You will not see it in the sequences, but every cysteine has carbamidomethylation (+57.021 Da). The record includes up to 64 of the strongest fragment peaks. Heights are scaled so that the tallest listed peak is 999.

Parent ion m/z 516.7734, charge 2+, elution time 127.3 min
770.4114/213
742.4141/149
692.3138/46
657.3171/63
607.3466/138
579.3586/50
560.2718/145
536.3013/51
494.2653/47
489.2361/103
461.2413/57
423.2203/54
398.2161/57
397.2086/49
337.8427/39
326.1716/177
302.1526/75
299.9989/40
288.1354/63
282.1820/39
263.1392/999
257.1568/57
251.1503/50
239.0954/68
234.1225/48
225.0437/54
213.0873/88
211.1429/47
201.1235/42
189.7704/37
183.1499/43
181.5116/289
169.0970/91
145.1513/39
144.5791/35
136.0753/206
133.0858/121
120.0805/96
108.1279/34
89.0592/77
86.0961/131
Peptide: APLPDLYPF 98%
Chemical formula: C52H73N9O13
Calculated mass: 1031.5328 Da
Precursor error: -0.5 ppm
Bond coverage: 5 of 8
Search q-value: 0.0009
Protein match: Probable ATP-dependent RNA helicase DDX17 (DDX17, Q92841)
Organism: Homo sapiens
Measured neutral mass: 1031.532 Da
Stretches of unproven order: A1-P2, P4-D5, P8-F9
Peak identities: 263.1392 y2, 169.0970 b2, 282.1820 b3, 494.2653 b5, 607.3466 b6, 770.4114 b7, 742.4141 a7, 183.1499 int. PL-CO, 211.1429 int. PL, 213.0873 int. PD, 326.1716 int. LPD, 489.2361 int. PDLY, 86.0961 Imm-L/I, 120.0805 Imm-F, 136.0753 Imm-Y

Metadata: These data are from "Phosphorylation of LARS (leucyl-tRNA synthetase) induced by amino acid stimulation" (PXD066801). Derived from Homo sapiens. Experimental condition: strain: HEK293T; material: cells; genotype: overexpression of FLAG-tagged LARS; extract: anti-FLAG affinity purification, in-gel digest of LARS band. Proteins were proteolysed with trypsin. MS/MS acquired on Orbitrap Eclipse.